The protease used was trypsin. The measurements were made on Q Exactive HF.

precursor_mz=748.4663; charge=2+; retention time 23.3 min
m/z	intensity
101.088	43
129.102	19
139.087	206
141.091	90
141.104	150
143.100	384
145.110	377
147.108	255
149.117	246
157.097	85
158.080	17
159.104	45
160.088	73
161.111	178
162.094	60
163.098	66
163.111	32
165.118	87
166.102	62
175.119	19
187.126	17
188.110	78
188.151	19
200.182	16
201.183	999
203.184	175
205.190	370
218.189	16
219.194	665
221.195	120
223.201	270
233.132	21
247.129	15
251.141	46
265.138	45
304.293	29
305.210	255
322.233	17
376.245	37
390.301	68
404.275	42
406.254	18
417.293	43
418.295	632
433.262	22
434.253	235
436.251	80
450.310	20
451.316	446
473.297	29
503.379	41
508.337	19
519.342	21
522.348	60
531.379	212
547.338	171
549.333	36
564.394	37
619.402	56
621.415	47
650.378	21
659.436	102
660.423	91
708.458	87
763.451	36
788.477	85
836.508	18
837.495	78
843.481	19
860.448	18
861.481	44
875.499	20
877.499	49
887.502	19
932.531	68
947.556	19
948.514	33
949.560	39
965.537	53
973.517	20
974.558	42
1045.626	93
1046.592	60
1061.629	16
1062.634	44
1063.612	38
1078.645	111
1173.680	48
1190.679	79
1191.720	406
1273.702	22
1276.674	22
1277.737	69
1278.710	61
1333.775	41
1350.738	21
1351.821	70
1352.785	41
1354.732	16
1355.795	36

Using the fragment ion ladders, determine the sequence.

At charge 2+, a precursor m/z of 748.4663 gives a neutral mass of 1494.918 Da.

From the C-terminus, the y series, with water plus one proton (19.018) as its origin:
y1 451.316: +432.298 = K(+304.21)
y2 564.394: +113.078 = L/I
y3 621.415: +57.021 = G
y4 708.458: +87.043 = S
y5 837.495: +129.037 = E
y7 1078.645: +241.150 = a gap that fits L/I + Q (order open)
From the last y ion to the intact peptide (MH+): 417.28 = L/I with the terminal +304.21

In the b series, reading runs from the N-terminus and begins at a proton (1.007):
b1 418.295: +417.288 = L/I with the terminal +304.21
b2 531.379: +113.084 = L/I
b3 659.436: +128.057 = Q
b4 788.477: +129.041 = E
b5 875.499: +87.022 = S
b6 932.531: +57.032 = G
b7 1045.626: +113.095 = L/I
Between the last b ion and the whole peptide (MH+ - H2O): 432.29 = K(+304.21)

It matches [+304.2054]-LLQESGIK[+304.2054], which is 1494.923 Da by calculation. Note that the steps do not separate L from I.

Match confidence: 99%
Annotation:
305.210  intact tag
390.301  a1
418.295  b1
451.316  y1
503.379  a2
531.379  b2
564.394  y2
621.415  y3
659.436  b3
708.458  y4
788.477  b4
837.495  y5
875.499  b5
932.531  b6
947.556  y6-H2O
948.514  y6-NH3
1045.626  b7
1078.645  y7